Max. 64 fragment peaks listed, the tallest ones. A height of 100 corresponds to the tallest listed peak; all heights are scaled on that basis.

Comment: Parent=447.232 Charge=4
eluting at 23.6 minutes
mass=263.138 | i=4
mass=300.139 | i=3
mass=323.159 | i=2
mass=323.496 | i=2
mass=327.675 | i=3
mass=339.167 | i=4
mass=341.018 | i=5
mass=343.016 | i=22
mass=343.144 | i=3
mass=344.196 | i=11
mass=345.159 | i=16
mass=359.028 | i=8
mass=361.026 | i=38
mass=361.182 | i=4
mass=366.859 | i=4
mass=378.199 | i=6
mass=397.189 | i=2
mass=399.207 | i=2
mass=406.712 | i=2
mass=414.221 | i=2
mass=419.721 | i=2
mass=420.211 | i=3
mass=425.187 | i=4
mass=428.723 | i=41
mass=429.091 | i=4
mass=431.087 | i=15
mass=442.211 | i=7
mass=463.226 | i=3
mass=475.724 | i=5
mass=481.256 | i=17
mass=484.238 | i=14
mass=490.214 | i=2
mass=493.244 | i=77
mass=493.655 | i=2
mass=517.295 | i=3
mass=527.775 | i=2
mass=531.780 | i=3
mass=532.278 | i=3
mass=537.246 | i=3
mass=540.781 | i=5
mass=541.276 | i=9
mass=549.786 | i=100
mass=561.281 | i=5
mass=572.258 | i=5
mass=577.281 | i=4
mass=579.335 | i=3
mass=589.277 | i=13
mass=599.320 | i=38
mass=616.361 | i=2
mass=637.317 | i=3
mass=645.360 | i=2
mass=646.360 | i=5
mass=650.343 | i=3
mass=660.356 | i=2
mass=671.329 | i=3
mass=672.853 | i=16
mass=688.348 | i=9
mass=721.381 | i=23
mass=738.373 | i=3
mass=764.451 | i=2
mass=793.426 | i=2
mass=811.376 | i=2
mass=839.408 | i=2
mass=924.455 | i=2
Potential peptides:
- MNVPFVIETTHRGER [0.99]
PTMs: none | Chemical formula: C77H124N24O23S | Share of listed intensity explained: 71% | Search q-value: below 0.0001 | Protein match: ATP-dependent Clp protease proteolytic subunit 2 (clpP2, O30612) | Location: 1-15
Matched peaks: 549.786: y(9)++, 493.244: y(8)++, 428.723: y(7)++, 599.320: y(10)++, 721.381: y(12)++, 481.256: y(12)+++, 672.853: y(11)++, 345.159: b(3), 484.238: y(8)-H2O++, 589.277: b(5), 344.196: VPF internal, 688.348: b(6), 541.276: y(9)-NH3++, 442.211: b(4), 378.199: y(6)++, 572.258: b(5)-NH3, 540.781: y(9)-H2O++, 561.281: a(5), 361.182: y(3), 366.859: y(9)+++, 425.187: b(4)-NH3, 327.675: y(5)++, 420.211: y(7)-NH3++, 637.317: y(5)-NH3, 660.356: a(6), 839.408: y(7)-NH3, 419.721: y(7)-H2O++

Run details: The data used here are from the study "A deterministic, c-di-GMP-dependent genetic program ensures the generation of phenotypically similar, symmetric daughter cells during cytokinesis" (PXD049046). This sample is of Myxococcus xanthus origin. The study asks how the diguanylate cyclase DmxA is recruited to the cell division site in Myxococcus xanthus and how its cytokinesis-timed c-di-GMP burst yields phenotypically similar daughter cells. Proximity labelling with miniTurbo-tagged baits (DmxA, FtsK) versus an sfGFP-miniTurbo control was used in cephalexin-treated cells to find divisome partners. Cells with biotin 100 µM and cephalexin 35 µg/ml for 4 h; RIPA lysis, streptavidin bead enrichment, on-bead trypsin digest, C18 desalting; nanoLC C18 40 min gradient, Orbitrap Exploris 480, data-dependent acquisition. Sample details: material: cells; treatment: biotin 100 µM and cephalexin 35 µg/ml; time: 4 h; medium: 1% CTT liquid medium; extract: streptavidin enrichment of biotinylated proteins, on-bead tryptic digest. Proteolysis: trypsin. Spectra were acquired by HCD fragmentation; the instrument was Orbitrap Exploris 480.